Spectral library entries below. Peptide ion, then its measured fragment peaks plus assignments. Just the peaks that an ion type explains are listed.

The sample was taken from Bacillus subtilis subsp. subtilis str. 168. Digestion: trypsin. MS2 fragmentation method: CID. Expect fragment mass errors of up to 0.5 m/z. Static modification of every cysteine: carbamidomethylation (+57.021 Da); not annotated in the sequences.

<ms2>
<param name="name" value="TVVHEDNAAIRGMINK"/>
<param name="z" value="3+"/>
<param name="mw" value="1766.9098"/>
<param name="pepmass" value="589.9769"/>
<ms2>
<pt mass_to_charge="173.06" intensity="5" annotation="a2+"/>
<pt mass_to_charge="201.13" intensity="5" annotation="b2+"/>
<pt mass_to_charge="261.21" intensity="3" annotation="y2+"/>
<pt mass_to_charge="490.52" intensity="47" annotation="y13+++"/>
<pt mass_to_charge="523.51" intensity="100" annotation="y14+++"/>
<pt mass_to_charge="544.49" intensity="12" annotation="y10++"/>
<pt mass_to_charge="566.40" intensity="4" annotation="b5+"/>
<pt mass_to_charge="602.05" intensity="6" annotation="y11++"/>
<pt mass_to_charge="666.59" intensity="34" annotation="y12++"/>
<pt mass_to_charge="681.38" intensity="3" annotation="b6+"/>
<pt mass_to_charge="698.09" intensity="9" annotation="b13++"/>
<pt mass_to_charge="735.12" intensity="64" annotation="y13++"/>
<pt mass_to_charge="754.70" intensity="13" annotation="b14++"/>
<pt mass_to_charge="784.63" intensity="56" annotation="y14++"/>
<pt mass_to_charge="811.33" intensity="6" annotation="b15++"/>
</ms2>
</ms2>
Confidence in the match: confident

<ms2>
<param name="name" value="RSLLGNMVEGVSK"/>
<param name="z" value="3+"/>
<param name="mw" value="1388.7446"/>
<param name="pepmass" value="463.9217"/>
<ms2>
<pt mass_to_charge="309.68" intensity="18" annotation="y6++"/>
<pt mass_to_charge="357.25" intensity="19" annotation="b3+"/>
<pt mass_to_charge="375.26" intensity="10" annotation="y7++"/>
<pt mass_to_charge="386.74" intensity="35" annotation="b7++"/>
<pt mass_to_charge="390.34" intensity="15" annotation="y4+"/>
<pt mass_to_charge="432.21" intensity="14" annotation="y8++"/>
<pt mass_to_charge="436.24" intensity="64" annotation="b8++"/>
<pt mass_to_charge="500.80" intensity="12" annotation="b9++"/>
<pt mass_to_charge="519.29" intensity="100" annotation="y5+"/>
<pt mass_to_charge="618.39" intensity="73" annotation="y6+"/>
<pt mass_to_charge="622.50" intensity="15" annotation="b12++"/>
<pt mass_to_charge="641.41" intensity="33" annotation="b6+"/>
<pt mass_to_charge="772.54" intensity="35" annotation="b7+"/>
</ms2>
</ms2>
Confidence in the match: confident

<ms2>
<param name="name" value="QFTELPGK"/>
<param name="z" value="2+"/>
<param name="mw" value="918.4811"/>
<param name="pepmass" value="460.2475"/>
<ms2>
<pt mass_to_charge="276.11" intensity="1" annotation="b2+"/>
<pt mass_to_charge="301.14" intensity="13" annotation="y3+"/>
<pt mass_to_charge="360.00" intensity="3" annotation="b3-NH3+"/>
<pt mass_to_charge="414.20" intensity="9" annotation="y4+"/>
<pt mass_to_charge="451.24" intensity="100" annotation="precursor-H2O++"/>
<pt mass_to_charge="489.20" intensity="6" annotation="b4-NH3+"/>
<pt mass_to_charge="543.26" intensity="2" annotation="y5+"/>
<pt mass_to_charge="602.23" intensity="7" annotation="b5-NH3+"/>
<pt mass_to_charge="644.44" intensity="3" annotation="y6+"/>
</ms2>
</ms2>
Confidence in the match: confident